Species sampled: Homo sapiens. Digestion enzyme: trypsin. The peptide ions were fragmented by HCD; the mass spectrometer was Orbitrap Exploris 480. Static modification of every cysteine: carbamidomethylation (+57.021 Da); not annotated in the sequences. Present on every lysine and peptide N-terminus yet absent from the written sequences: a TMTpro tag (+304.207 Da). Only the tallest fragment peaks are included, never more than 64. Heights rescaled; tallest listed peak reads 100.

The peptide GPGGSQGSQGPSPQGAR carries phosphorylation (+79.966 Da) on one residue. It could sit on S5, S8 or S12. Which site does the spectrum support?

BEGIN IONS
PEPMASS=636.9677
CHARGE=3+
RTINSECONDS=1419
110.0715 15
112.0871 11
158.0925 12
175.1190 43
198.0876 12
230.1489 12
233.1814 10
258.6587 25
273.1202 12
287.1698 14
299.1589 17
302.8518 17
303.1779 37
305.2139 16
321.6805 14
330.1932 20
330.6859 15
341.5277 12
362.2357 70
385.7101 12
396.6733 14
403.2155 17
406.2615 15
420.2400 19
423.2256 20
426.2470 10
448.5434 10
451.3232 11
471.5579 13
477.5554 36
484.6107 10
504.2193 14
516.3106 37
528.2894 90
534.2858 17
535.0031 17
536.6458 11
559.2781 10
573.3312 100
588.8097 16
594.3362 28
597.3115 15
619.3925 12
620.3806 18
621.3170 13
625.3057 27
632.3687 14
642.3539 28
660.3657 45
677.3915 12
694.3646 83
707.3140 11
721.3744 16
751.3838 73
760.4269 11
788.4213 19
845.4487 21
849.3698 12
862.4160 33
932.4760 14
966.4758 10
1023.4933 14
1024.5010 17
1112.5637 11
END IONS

The assignment to S12 agrees with y7++ at 396.6733, y8 at 849.3698 and b8 at 932.4760, while the assignment to S8 does not. For b5 at 660.3657, b6 at 788.4213 and b7 at 845.4487, S12 gives a match and placement on S5 gives none. The peptide is GPGGSQGSQGPS(ph)PQGAR, with the modification on S12.

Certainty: confident, 99%
Peak annotations: 112.0871 -> R-NH3 immonium, 158.0925 -> y1-NH3, 175.1190 -> y1, 273.1202 -> internal GSQ, 299.1589 -> y6-H3PO4++, 303.1779 -> y3, 305.2139 -> cleaved tag, 362.2357 -> b1, 396.6733 -> y7++, 516.3106 -> b3, 528.2894 -> y5, 573.3312 -> b4, 597.3115 -> y6-H3PO4, 632.3687 -> a5, 642.3539 -> b5-H2O, 660.3657 -> b5, 694.3646 -> y7-H3PO4, 751.3838 -> y8-H3PO4, 760.4269 -> a6, 788.4213 -> b6, 845.4487 -> b7, 849.3698 -> y8, 932.4760 -> b8, 966.4758 -> y10-H3PO4, 1023.4933 -> y11-H3PO4, 1024.5010 -> y11-H3PO4 iso1